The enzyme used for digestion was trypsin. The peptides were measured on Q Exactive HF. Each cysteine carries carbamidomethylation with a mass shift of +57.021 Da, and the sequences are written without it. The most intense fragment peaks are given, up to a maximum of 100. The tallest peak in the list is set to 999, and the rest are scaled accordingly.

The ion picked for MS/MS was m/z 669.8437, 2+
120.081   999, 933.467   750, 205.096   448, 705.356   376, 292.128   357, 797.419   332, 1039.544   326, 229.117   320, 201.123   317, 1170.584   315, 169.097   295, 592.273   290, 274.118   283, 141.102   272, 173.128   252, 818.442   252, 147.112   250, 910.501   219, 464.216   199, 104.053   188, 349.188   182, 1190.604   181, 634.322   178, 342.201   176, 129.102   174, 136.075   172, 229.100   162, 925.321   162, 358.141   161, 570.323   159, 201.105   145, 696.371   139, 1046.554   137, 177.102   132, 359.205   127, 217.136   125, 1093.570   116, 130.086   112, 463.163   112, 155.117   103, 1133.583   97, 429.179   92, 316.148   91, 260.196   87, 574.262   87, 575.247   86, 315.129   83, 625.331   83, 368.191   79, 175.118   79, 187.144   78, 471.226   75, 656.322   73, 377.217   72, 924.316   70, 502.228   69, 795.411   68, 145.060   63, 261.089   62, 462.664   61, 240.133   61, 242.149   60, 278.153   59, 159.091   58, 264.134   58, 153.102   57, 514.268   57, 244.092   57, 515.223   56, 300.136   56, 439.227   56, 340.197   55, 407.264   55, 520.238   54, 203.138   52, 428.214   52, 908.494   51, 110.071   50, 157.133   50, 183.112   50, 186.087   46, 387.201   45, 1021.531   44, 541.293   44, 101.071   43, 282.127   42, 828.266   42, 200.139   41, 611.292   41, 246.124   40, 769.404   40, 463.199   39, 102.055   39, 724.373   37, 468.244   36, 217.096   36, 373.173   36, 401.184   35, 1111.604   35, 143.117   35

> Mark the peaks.
102.055: imm(E)
104.053: imm(M)
120.081: imm(F)
129.102: y1-H2O
130.086: y1-NH3
141.102: a2
147.112: y1
169.097: b2
260.196: y2
282.127: b3-H2O
300.136: b3
358.141: int(PME)
401.184: a4
407.264: y3
429.179: b4
471.226: int(PMEL)
625.331: y5
634.322: y11²⁺
696.371: y6
797.419: y7
910.501: y8
1021.531: y9-H2O
1039.544: y9
1170.584: y10

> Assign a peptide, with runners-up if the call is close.
APMELTASMFLK
How sure: secure

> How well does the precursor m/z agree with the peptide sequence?
The mass error is +0.4 ppm, as the calculated m/z is 669.8434.

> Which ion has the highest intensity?
m/z 120.081 is identified as imm(F), representing the immonium ion of phenylalanine.

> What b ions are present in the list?
b2, b3 and b4.

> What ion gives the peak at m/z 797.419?
m/z 797.419 = y7; the last 7 residues (TASMFLK), charge 1+.